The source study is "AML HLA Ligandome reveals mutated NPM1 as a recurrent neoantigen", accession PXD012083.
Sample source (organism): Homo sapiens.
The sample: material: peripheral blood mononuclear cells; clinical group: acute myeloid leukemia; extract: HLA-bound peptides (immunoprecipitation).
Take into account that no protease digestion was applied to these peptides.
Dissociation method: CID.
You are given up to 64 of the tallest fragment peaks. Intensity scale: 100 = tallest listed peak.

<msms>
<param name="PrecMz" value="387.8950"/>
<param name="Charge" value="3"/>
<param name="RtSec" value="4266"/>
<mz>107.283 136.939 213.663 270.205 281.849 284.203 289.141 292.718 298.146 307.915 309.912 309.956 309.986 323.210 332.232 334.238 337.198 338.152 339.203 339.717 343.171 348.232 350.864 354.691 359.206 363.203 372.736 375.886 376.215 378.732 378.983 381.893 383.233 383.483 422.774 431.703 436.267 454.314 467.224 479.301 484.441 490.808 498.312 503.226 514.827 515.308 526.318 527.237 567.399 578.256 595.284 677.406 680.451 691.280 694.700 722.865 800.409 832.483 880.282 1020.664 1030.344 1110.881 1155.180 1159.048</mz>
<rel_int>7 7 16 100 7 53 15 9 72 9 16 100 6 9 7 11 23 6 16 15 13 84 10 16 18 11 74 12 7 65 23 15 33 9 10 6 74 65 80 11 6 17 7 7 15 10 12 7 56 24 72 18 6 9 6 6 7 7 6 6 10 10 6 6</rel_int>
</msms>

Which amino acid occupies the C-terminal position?
Residue: tyrosine (Y).

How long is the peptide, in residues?
The peptide is 9 residues long.

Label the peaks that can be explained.
284.203 = b5²⁺; 289.141 = y4-H2O²⁺; 298.146 = y4²⁺; 339.717 = b6-NH3²⁺; 348.232 = b6²⁺; 354.691 = y5²⁺; 381.893 = precursor-H2O³⁺; 454.314 = b4; 467.224 = y3; 490.808 = b8²⁺; 567.399 = b5; 578.256 = y4-NH3; 595.284 = y4

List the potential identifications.
ARILIQERY [0.95]

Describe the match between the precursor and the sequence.
The error is -2.9 ppm relative to the theoretical m/z of 387.8961.

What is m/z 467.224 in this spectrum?
The ion y3 accounts for m/z 467.224: the last 3 residues (ERY), charge 1+.

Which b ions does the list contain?
b4, b5, b6 and b8.